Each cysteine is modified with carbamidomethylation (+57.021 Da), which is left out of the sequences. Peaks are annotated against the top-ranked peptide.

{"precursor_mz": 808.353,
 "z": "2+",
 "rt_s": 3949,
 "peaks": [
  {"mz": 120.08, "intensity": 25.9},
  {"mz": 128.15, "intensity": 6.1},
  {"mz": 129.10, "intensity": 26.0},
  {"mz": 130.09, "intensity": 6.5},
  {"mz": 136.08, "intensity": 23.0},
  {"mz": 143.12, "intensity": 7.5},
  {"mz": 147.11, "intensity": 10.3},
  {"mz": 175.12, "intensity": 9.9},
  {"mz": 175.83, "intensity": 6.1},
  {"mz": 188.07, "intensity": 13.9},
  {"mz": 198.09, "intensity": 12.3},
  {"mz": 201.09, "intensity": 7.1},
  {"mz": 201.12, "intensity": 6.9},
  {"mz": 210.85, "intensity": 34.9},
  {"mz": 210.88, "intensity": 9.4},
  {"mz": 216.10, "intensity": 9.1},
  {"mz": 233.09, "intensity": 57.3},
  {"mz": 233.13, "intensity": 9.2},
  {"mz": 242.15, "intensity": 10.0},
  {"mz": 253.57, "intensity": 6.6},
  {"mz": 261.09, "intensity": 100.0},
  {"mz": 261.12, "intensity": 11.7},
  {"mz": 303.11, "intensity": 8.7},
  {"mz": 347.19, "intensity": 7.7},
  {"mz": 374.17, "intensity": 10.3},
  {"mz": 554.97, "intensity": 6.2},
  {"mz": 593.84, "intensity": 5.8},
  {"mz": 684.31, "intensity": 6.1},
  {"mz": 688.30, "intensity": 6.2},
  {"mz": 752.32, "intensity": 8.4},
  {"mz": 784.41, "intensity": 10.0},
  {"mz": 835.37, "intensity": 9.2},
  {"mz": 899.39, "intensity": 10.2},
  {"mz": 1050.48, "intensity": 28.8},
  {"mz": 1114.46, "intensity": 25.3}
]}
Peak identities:
mz,ion
147.11,y1 +K
347.19,y3 +AE
752.32,y6 +EEM[+15.9949]
899.39,y7 +F
1114.46,y9 +SQ
261.09,b2 +ME
374.17,b3 +I
129.10,y1-18
130.09,y1-17
1050.48,y9-64
233.09,a2
198.09,internal-QS-18
201.09,internal-AE
216.10,internal-QS
242.15,internal-IQ
120.08,F immonium
Possible identities:
#1 MEIQSQFEEM[+15.9949]AEK [near certain, 99%]
PTMs: oxidation on M10
Molecular formula: C67H106N16O26S2
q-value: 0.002
Measured neutral mass: 1614.691 Da
Residues whose order the peaks leave open: M1-E2, S5-Q6, E8-M10, A11-E12

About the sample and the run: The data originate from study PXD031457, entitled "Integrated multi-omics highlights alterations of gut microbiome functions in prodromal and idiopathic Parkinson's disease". Experimental condition: organism: human gut metagenome; material: feces. Protease: trypsin. Instrument = Q Exactive HF.